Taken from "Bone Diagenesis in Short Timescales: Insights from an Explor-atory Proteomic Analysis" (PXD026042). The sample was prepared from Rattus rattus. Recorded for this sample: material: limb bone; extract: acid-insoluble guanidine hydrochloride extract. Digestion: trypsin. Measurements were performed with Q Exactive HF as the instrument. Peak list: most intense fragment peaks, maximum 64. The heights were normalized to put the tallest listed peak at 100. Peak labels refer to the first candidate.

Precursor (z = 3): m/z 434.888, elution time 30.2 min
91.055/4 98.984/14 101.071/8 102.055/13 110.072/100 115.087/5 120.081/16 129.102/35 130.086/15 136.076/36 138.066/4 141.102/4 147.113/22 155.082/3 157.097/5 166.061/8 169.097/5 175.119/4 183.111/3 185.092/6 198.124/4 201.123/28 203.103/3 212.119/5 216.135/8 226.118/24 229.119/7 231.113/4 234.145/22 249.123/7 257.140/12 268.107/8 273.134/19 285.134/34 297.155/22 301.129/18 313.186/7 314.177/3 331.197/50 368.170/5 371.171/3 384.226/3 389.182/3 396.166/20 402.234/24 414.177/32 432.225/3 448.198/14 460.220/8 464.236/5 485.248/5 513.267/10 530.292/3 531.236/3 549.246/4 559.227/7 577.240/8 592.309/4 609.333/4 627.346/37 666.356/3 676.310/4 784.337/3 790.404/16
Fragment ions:
m/z 101.07: Imm-Q
m/z 102.06: Imm-E
m/z 110.07: Imm-H
m/z 120.08: Imm-F
m/z 129.10: y1-H2O
m/z 130.09: y1-NH3
m/z 136.08: Imm-Y
m/z 141.10: internal AP-CO
m/z 147.11: y1
m/z 157.10: y3-H2O²⁺
m/z 169.10: internal AP
m/z 185.09: internal PS
m/z 198.12: internal PQ-CO
m/z 201.12: a2
m/z 216.14: y2-H2O
m/z 226.12: internal PQ
m/z 229.12: b2
m/z 234.15: y2
m/z 257.14: y5-NH3²⁺
m/z 273.13: internal HY-CO
m/z 285.13: internal FH
m/z 297.16: internal PQA
m/z 301.13: internal HY
m/z 313.19: y3-H2O
m/z 314.18: y6²⁺
m/z 331.20: y3
m/z 384.23: y4-H2O
m/z 389.18: internal YPQ
m/z 396.17: internal EFH-H2O
m/z 402.23: y4
m/z 414.18: internal EFH
m/z 448.20: internal FHY
m/z 460.22: internal YPQA
m/z 464.24: y8²⁺
m/z 513.27: y5-NH3
m/z 530.29: y5
m/z 577.24: internal EFHY
m/z 609.33: y6-H2O
m/z 627.35: y6
m/z 676.31: b5
m/z 790.40: y7
Best candidate: VEFHYPQAPSK
Match confidence: 0.99
Modifications: none | Chemical formula: C61H87N15O17 | Share of listed intensity explained: 86% | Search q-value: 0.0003 | From protein: Matrix extracellular phosphoglycoprotein (Mepe, Q9ES02) | Residues: 291-301 | Measured neutral mass: 1301.642 Da | Order not fixed by the main ion series: V1-E2